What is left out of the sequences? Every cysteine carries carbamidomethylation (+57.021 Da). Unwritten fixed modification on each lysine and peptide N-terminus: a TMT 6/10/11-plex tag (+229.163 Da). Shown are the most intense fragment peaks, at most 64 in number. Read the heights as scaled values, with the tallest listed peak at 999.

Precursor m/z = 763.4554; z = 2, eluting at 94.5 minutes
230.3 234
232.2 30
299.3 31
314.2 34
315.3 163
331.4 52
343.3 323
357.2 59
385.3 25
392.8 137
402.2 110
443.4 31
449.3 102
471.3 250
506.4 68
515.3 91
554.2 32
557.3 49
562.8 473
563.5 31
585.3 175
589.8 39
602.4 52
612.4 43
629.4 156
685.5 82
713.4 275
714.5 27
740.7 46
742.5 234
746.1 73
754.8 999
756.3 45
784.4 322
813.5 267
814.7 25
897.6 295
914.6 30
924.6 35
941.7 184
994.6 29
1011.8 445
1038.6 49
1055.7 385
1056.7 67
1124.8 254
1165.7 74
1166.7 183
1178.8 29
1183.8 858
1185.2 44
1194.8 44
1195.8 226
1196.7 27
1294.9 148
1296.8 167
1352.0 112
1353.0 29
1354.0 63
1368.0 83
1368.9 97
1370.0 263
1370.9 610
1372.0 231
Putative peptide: IQNQALNIAVGR
Chance of being right: 0.99
Modified residues: only the fixed ones; Molecular formula: C63[13C]4H117N20[15N]O19; Calculated mass: 1524.8939 Da; Precursor error: +1.5 ppm; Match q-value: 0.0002; Protein match: Ankyrin repeat protein (PAPYR_10338, A0ABQ8U654); Position in protein: 1398-1409; Observed mass: 1524.896 Da; Residues the ladder does not order: none
Fragment matches:
230.3 234 ?
232.2 30 y2
299.3 31 ?
314.2 34 y3-NH3
315.3 163 a1
331.4 52 y3
343.3 323 b1
357.2 59 ?
385.3 25 y4-NH3
392.8 137 ?
402.2 110 y4
443.4 31 a2
449.3 102 ?
471.3 250 b2
506.4 68 ?
515.3 91 y5
554.2 32 ?
557.3 49 a3
562.8 473 ?
563.5 31 ?
585.3 175 b3
589.8 39 ?
602.4 52 ?
612.4 43 y6-NH3
629.4 156 y6
685.5 82 a4
713.4 275 b4
714.5 27 b4 M+1
740.7 46 ?
742.5 234 y7
746.1 73 ?
754.8 999 p-H2O^2+
756.3 45 ?
784.4 322 b5
813.5 267 y8
814.7 25 y8 M+1
897.6 295 b6
914.6 30 ?
924.6 35 y9-NH3
941.7 184 y9
994.6 29 b7-NH3
1011.8 445 b7
1038.6 49 y10-NH3
1055.7 385 y10
1056.7 67 y10 M+1
1124.8 254 b8
1165.7 74 y11-H2O
1166.7 183 y11-NH3
1178.8 29 b9-NH3
1183.8 858 y11
1185.2 44 ?
1194.8 44 ?
1195.8 226 b9
1196.7 27 b9 M+1
1294.9 148 b10
1296.8 167 ?
1352.0 112 b11
1353.0 29 b11 M+1
1354.0 63 ?
1368.0 83 ?
1368.9 97 ?
1370.0 263 ?
1370.9 610 ?
1372.0 231 ?

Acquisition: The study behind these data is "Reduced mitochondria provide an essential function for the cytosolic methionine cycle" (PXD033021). Species of origin: Paratrimastix pyriformis. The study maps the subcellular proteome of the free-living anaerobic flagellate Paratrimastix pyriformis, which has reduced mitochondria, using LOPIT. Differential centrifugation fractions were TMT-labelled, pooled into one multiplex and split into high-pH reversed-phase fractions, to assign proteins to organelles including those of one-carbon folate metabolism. The sample: material: cells; tmt channels: differential centrifugation subcellular fractions (LOPIT). The proteins underwent trypsin digestion. Fragmentation: CID; instrument: Orbitrap Fusion. Fragment m/z values are accurate only to about 0.5.